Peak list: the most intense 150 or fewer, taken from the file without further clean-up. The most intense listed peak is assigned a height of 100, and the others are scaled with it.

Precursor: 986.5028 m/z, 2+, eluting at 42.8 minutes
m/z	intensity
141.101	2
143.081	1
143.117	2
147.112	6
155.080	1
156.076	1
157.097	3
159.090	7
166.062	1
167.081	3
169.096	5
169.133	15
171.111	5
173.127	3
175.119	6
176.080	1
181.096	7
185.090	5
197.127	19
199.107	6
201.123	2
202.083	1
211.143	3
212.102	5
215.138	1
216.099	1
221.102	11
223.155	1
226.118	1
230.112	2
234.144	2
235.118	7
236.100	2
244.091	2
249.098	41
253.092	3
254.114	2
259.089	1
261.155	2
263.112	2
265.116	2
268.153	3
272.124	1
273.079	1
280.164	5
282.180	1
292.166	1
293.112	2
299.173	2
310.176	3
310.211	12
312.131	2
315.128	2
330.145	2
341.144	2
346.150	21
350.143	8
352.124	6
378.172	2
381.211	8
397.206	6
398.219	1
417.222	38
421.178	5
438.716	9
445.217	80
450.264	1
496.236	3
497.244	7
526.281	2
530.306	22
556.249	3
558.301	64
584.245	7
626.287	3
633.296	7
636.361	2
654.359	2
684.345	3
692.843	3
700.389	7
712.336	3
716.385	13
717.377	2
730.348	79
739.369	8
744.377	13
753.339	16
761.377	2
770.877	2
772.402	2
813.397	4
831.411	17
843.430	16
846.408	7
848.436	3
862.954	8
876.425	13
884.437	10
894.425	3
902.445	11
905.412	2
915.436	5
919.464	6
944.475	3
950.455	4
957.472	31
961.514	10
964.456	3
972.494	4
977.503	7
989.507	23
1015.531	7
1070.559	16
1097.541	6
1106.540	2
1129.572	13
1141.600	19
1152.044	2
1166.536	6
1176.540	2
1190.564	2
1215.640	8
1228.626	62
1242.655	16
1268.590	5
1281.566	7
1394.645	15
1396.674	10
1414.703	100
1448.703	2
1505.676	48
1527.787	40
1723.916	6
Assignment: (-17.03)-QHPVIWSAINLPHDAYK (prob. 0.99)
PTMs: cyclisation to pyroglutamate on the N-terminus
Formula: C93H134N24O24
Monoisotopic mass: 1971.0003 Da
Intensity explained: 69%
Cleavages seen: 15 of 16
Measured neutral mass: 1970.991 Da
Residues whose order the peaks leave open: Q1-H2
Labelled peaks: y1 147.112, Imm-W 159.090, int(PV-28) 169.133, int(PV) 197.127, int(LP) 211.143, a2 221.102, int(HP) 235.118, b2 249.098, int(HD) 253.092, y2-18 292.166, y2 310.176, int(PVI) 310.211, b3 346.150, int(PHD) 350.143, y3 381.211, a4 417.222, int(PHDA) 421.178, b4 445.217, y4 496.236, a5 530.306, b5 558.301, int(PHDAY) 584.245, y5 633.296, int(PVIWSA) 654.359, y6-18 712.336, a6 716.385, y6 730.348, b6 744.377, b7-18 813.397, b7 831.411, y7 843.430, b8-18 884.437, b8 902.445, y8 957.472, parent-18^2+ 977.503, b9 1015.531, y9 1070.559, b10 1129.572, y10 1141.600, y11 1228.626, b11 1242.655, y12 1414.703, y13 1527.787, y15 1723.916

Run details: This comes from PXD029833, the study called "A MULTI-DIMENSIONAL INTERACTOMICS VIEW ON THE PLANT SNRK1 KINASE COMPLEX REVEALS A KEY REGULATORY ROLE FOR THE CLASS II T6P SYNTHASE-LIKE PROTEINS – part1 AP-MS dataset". The sample was taken from Arabidopsis thaliana. Protein digestion was performed with trypsin.